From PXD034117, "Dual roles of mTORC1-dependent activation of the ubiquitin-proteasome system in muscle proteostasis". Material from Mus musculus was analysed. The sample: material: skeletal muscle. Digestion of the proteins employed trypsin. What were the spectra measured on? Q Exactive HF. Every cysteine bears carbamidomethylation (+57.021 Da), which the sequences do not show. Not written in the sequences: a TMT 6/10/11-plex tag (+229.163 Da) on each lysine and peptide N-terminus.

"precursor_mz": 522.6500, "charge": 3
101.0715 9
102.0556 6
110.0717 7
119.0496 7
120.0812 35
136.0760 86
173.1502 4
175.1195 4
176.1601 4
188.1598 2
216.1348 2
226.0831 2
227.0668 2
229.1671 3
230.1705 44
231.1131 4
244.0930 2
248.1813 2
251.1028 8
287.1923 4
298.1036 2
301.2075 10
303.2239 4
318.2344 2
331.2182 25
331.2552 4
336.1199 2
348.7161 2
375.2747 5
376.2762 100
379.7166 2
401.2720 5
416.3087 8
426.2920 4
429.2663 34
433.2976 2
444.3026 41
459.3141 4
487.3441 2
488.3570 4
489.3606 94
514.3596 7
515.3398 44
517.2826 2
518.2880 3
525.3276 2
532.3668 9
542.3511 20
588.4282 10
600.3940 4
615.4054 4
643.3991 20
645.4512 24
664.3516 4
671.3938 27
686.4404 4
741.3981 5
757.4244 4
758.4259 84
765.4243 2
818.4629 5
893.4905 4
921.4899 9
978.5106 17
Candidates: {"TIAQDYGVLK": "99%"}
Modified residues: only the fixed ones
Precursor mass error: +3.3 ppm
Bond coverage: 9 of 9
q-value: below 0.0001
Organism: Mus musculus
Fragment annotation:
101.0715  immonium Q
136.0760  immonium Y
230.1705  cleaved tag
244.0930  int QD
303.2239  a1
331.2182  b1
336.1199  int DYG
376.2762  y1
416.3087  a2
426.2920  b2-H2O
444.3026  b2
487.3441  a3
489.3606  y2
515.3398  b3
588.4282  y3
615.4054  a4
643.3991  b4
645.4512  y4
741.3981  b5-NH3
758.4259  b5
893.4905  a6
921.4899  b6
978.5106  b7